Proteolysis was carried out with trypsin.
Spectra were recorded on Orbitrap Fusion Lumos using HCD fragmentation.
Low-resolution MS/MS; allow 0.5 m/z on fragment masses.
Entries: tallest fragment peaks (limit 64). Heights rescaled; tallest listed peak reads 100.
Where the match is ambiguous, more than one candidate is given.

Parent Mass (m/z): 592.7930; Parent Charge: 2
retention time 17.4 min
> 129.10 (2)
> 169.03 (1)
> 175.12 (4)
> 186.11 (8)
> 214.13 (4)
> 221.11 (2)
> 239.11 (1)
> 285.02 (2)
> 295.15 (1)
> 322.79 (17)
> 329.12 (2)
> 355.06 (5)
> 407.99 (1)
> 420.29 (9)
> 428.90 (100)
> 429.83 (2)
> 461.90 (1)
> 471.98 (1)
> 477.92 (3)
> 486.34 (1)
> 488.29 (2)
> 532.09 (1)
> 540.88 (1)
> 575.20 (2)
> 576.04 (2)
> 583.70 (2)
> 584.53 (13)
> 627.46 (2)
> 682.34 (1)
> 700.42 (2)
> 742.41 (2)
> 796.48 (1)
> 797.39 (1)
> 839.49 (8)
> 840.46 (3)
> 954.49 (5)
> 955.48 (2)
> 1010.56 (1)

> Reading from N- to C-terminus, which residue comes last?
Arginine, R.

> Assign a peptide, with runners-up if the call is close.
NVDPDRQNAR
Posterior probability: 99%

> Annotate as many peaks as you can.
y1 = 175.12, y5++ = 322.79, y7++ = 428.90, b2 = 214.13, y7-NH3 = 839.49, y8-NH3 = 954.49, a2 = 186.11, y7-NH3 M+1 = 840.46, y8-NH3 M+1 = 955.48